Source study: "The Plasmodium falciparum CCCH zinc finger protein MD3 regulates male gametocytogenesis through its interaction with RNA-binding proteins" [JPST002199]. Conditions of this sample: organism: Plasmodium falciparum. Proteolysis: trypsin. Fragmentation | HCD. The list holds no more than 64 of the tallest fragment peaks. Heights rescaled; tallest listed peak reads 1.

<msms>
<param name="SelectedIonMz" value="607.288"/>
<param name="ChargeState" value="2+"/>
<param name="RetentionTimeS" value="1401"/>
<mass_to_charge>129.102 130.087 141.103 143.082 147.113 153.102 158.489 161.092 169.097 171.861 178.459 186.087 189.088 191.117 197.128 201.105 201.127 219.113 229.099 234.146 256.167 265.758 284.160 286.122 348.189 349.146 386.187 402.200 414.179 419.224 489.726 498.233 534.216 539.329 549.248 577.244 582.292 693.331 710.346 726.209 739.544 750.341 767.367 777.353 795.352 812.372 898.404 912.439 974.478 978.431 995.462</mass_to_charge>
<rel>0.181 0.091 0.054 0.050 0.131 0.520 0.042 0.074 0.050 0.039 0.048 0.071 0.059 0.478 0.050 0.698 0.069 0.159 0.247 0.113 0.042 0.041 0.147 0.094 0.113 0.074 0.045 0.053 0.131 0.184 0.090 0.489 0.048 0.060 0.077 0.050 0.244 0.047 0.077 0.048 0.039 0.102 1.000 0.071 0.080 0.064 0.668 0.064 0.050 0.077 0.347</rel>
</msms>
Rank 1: FAPMGQYANSK
Match probability: 99%
Alternatives: none in contention
Formula: C54H80N14O16S | Calculated monoisotopic mass: 1212.5597 Da | Intensity explained: 77% | Cleavages seen: 9 of 10 | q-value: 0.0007 | Observed mass: 1212.561 Da
Matched peaks:
m/z 129.102: y1-H2O
m/z 130.087: y1-NH3
m/z 141.103: int(AP-CO)
m/z 147.113: y1
m/z 169.097: int(AP)
m/z 186.087: int(GQ)
m/z 191.117: a2
m/z 201.105: b2-H2O
m/z 219.113: b2
m/z 229.099: int(PM)
m/z 234.146: y2
m/z 286.122: int(PMG)
m/z 348.189: y3
m/z 402.200: y4-NH3
m/z 414.179: int(PMGQ)
m/z 419.224: y4
m/z 489.726: y9-NH3^2
m/z 498.233: y9^2
m/z 577.244: int(PMGQY)
m/z 582.292: y5
m/z 693.331: y6-NH3
m/z 710.346: y6
m/z 750.341: y7-NH3
m/z 767.367: y7
m/z 795.352: b7
m/z 898.404: y8
m/z 978.431: y9-NH3
m/z 995.462: y9